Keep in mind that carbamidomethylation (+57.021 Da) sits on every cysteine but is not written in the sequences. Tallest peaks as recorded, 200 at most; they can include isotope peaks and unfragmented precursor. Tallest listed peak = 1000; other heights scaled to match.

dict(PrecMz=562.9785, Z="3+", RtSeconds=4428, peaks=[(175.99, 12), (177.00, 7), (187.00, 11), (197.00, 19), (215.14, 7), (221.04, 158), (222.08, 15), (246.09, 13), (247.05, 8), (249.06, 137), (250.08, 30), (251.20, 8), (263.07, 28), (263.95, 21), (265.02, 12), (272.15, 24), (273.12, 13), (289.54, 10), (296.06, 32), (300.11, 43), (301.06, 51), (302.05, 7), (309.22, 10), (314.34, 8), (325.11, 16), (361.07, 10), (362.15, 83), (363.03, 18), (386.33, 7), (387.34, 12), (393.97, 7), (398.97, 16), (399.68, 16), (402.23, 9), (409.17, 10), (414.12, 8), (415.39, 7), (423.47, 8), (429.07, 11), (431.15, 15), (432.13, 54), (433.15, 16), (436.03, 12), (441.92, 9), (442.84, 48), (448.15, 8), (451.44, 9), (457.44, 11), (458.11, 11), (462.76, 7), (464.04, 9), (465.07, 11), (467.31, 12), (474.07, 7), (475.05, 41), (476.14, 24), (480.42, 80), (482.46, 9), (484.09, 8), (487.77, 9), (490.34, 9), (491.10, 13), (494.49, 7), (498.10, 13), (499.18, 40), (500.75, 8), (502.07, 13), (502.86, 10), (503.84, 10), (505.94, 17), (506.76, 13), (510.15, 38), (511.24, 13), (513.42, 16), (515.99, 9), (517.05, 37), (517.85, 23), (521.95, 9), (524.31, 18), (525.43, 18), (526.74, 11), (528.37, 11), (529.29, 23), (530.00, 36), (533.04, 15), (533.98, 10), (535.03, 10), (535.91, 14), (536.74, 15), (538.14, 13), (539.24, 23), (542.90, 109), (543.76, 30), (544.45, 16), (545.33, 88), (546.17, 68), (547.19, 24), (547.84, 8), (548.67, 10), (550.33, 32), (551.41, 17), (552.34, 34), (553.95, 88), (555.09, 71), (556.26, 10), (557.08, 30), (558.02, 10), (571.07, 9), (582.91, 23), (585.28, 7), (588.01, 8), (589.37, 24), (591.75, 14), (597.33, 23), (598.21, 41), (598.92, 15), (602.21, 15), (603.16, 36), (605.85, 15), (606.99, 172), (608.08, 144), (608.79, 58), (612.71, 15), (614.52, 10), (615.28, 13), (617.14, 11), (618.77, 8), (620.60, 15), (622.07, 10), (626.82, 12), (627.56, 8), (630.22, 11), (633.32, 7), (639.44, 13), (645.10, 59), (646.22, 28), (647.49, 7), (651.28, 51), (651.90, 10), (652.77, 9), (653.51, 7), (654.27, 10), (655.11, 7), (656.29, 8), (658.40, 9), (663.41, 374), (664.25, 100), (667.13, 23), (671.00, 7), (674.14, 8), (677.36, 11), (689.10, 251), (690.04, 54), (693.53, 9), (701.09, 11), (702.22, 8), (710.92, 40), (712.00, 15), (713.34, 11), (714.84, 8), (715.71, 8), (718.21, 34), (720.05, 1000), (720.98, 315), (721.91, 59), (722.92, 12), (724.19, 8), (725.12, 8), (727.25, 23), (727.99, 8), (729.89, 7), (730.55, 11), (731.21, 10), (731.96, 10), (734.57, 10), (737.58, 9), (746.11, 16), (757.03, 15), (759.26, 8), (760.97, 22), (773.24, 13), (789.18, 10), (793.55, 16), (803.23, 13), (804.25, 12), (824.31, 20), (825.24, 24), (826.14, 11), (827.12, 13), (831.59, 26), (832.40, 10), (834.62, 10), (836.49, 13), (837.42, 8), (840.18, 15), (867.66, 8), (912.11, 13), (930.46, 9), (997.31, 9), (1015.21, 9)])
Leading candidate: TFLLQSLSSLVHDAR (99%)
Mods: none; Formula: C75H123N21O23; Calculated monoisotopic mass: 1685.9101 Da; Error: +2.1 ppm; Matched intensity: 36%; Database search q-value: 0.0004; Neutral mass: 1685.914 Da; Stretches of unproven order: T1-F2, L7-L10, V11-R15
Fragment ions: 221.04 a2; 249.06 b2; 362.15 b3; 363.03 b3 13C; 480.42 b9-H2O++ or y13+++; 499.18 y9++; 542.90 y10++; 597.33 y5; 603.16 b5; 606.99 y11++; 663.41 y12++; 720.05 y13++

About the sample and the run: Protease used: trypsin. Peptide fragmentation: CID. Expect fragment mass errors of up to 0.5 m/z.